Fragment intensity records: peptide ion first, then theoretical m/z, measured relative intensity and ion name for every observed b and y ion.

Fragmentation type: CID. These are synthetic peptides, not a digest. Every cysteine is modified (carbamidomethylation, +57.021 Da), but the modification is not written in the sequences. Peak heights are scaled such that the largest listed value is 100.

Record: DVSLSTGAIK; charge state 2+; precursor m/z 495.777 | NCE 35
147.113	1	y1
215.103	25	b2
245.155	1	y5++
260.197	2	y2
302.135	7	b3
331.234	1	y3
345.213	1	y7++
388.255	8	y4
388.729	8	y8++
415.219	5	b4
438.263	1	y9++
489.303	8	y5
502.251	1	b5
576.335	29	y6
603.298	1	b6
660.320	1	b7
689.419	11	y7
731.357	2	b8
776.451	100	y8
844.441	5	b9
875.520	1	y9

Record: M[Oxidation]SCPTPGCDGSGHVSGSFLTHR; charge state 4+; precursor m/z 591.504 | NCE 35
175.119	2	y1
176.108	1	y4+++
207.116	3	y3++
225.131	1	y5+++
235.075	11	b2
254.142	1	y6+++
263.658	4	y4++
273.149	1	y7+++
302.159	1	y8+++
312.178	4	y2
335.182	1	y9+++
337.193	4	y5++
380.709	2	y6++
380.868	2	y10+++
395.105	68	b3
409.219	2	y7++
413.226	21	y3
428.886	2	y12+++
447.893	19	y13+++
452.735	5	y8++
486.236	9	y14+++
492.158	3	b4
502.270	11	y9++
526.310	14	y4
539.579	23	y15+++
558.586	6	y16+++
570.799	13	y10++
593.206	1	b5
599.310	7	y11++
624.620	3	y18+++
642.826	14	y12++
671.337	58	y13++
673.378	7	y5
690.259	2	b6
728.850	46	y14++
730.274	10	b14++
730.300	10	b21+++
747.280	5	b7
760.410	4	y6
773.790	2	b15++
802.300	2	b16++
808.865	33	y15++
817.432	8	y7
837.376	44	y16++
845.816	7	b17++
885.902	100	y17++
904.464	23	y8
907.311	5	b8
919.351	10	b18++
936.426	2	y18++
975.893	3	b19++
984.953	3	y19++
1003.532	4	y9
1022.338	3	b9
1064.968	1	y20++
1079.359	1	b10
1094.946	1	b21++
1140.591	1	y10
1166.391	1	b11

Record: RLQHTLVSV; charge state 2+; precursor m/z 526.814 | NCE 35
205.118	8	y2
268.159	1	b4++
270.192	1	b2
304.187	5	y3
318.682	14	b5++
328.192	1	y6++
375.224	54	b6++
392.222	1	y7++
398.251	4	b3
417.271	1	y4
424.759	100	b7++
468.275	47	b8++
535.310	7	b4
636.358	7	b5
655.377	3	y6
749.442	21	b6
783.436	1	y7
848.510	17	b7
896.520	1	y8
935.542	1	b8